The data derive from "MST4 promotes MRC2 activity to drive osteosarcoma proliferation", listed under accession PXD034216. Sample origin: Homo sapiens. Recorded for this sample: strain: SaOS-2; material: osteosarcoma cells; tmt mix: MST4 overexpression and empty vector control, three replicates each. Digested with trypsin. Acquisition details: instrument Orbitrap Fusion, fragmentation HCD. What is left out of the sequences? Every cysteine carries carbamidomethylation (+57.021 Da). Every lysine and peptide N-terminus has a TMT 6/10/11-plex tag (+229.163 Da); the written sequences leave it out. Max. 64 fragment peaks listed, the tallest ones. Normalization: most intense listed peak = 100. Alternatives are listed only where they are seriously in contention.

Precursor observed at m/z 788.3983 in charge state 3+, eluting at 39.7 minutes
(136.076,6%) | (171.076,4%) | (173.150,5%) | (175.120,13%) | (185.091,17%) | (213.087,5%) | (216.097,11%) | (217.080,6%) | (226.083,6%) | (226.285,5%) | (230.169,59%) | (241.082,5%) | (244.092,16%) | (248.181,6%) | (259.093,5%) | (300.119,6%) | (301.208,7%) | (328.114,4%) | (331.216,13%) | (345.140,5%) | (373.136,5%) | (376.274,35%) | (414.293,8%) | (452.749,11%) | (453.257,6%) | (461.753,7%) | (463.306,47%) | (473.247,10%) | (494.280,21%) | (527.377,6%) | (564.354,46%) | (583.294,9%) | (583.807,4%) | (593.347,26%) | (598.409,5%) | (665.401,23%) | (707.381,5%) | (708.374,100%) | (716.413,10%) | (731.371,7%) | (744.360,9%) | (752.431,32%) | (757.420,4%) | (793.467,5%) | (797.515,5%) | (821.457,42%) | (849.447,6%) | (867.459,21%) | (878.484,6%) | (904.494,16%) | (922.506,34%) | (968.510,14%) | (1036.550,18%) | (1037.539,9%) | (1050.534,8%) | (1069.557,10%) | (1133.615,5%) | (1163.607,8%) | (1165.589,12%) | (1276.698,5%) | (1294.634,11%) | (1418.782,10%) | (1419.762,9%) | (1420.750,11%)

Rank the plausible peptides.
1) TYVDLTNEETTDSTTSK (0.99)

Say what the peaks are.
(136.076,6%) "imm. Y" | (171.076,4%) "?" | (173.150,5%) "?" | (175.120,13%) "?" | (185.091,17%) "?" | (213.087,5%) "?" | (216.097,11%) "int TN" | (217.080,6%) "int TD" | (226.083,6%) "int NE-H2O" | (226.285,5%) "?" | (230.169,59%) "cleaved tag" | (241.082,5%) "int EE-H2O" | (244.092,16%) "int NE" | (248.181,6%) "?" | (259.093,5%) "int EE" | (300.119,6%) "?" | (301.208,7%) "?" | (328.114,4%) "?" | (331.216,13%) "b1" | (345.140,5%) "int TNE" | (373.136,5%) "int NEE" | (376.274,35%) "y1" | (414.293,8%) "?" | (452.749,11%) "?" | (453.257,6%) "?" | (461.753,7%) "?" | (463.306,47%) "y2" | (473.247,10%) "?" | (494.280,21%) "b2" | (527.377,6%) "?" | (564.354,46%) "y3" | (583.294,9%) "?" | (583.807,4%) "?" | (593.347,26%) "b3" | (598.409,5%) "?" | (665.401,23%) "y4" | (707.381,5%) "?" | (708.374,100%) "b4" | (716.413,10%) "?" | (731.371,7%) "?" | (744.360,9%) "?" | (752.431,32%) "y5" | (757.420,4%) "?" | (793.467,5%) "a5" | (797.515,5%) "?" | (821.457,42%) "b5" | (849.447,6%) "y6-H2O" | (867.459,21%) "y6" | (878.484,6%) "?" | (904.494,16%) "b6-H2O" | (922.506,34%) "b6" | (968.510,14%) "y7" | (1036.550,18%) "b7" | (1037.539,9%) "?" | (1050.534,8%) "?" | (1069.557,10%) "y8" | (1133.615,5%) "?" | (1163.607,8%) "?" | (1165.589,12%) "b8" | (1276.698,5%) "?" | (1294.634,11%) "b9" | (1418.782,10%) "?" | (1419.762,9%) "?" | (1420.750,11%) "?"

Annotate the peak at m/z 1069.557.
Ion: y8. m/z: 1069.557. Corresponds to the last 8 residues (TTDSTTSK), charge 1+.